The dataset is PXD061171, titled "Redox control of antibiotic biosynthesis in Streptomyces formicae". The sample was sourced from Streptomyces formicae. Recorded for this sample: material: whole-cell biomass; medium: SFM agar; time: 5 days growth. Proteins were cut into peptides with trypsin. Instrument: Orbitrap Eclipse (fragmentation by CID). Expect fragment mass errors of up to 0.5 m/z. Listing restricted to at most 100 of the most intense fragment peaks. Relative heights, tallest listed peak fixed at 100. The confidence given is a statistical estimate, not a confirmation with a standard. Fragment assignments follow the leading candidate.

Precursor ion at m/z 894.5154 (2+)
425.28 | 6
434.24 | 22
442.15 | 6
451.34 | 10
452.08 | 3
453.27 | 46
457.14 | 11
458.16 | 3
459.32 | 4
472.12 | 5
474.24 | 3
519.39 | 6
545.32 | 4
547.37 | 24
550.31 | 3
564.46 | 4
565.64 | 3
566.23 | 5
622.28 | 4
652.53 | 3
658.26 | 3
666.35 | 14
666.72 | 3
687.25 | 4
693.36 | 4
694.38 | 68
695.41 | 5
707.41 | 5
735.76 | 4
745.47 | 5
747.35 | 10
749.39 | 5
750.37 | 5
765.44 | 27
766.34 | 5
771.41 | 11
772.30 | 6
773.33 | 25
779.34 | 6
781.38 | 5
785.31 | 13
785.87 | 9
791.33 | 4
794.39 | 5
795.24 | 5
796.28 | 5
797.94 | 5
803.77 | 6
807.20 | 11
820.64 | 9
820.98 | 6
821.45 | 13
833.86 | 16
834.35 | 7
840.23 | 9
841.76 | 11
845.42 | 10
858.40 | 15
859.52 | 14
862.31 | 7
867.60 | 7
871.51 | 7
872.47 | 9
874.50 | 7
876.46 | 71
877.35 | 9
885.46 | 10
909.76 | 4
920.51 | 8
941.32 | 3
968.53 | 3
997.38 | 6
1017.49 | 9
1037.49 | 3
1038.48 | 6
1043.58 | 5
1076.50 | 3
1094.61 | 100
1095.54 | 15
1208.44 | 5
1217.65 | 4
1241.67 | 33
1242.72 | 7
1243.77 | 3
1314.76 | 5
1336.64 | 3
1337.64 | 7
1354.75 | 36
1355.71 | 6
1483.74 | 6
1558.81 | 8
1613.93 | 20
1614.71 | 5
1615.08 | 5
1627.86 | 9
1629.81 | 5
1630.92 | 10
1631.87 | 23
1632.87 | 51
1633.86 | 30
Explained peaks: y4 at 474.24, y5 at 545.32, y7 at 771.41, y10 at 1094.61, y11 at 1241.67, y12 at 1354.75, b1 at 434.24, b2 at 547.37, b3 at 694.38, b6 at 1017.49, b9 at 1314.76, b12 at 1613.93, y4-NH3 at 457.14, y10-H2O at 1076.50, y12-NH3 at 1337.64, b4-H2O at 773.33, a2 at 519.39, a3 at 666.35, parent-H2O++ at 885.46, y4-NH3 iso1 at 458.16, b3 iso1 at 695.41, y7 iso1 at 772.30, y10 iso1 at 1095.54, y11 iso1 at 1242.72, y12 iso1 at 1355.71
Assignment: [TMTpro]-ELFPPELLALADR [99%]
Modifications: a TMTpro tag on the N-terminus
Calculated mass: 1787.0154 Da
Mass error: +0.5 ppm
Share of listed intensity explained: 40%
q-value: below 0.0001
From protein: 2-oxoadipate dioxygenase/decarboxylase (KY5_7873c, A0A291QME2)
Location: 152-164
Species: Streptomyces formicae
Measured neutral mass: 1787.016 Da
Order taken from the database: P4-E6, L10-D12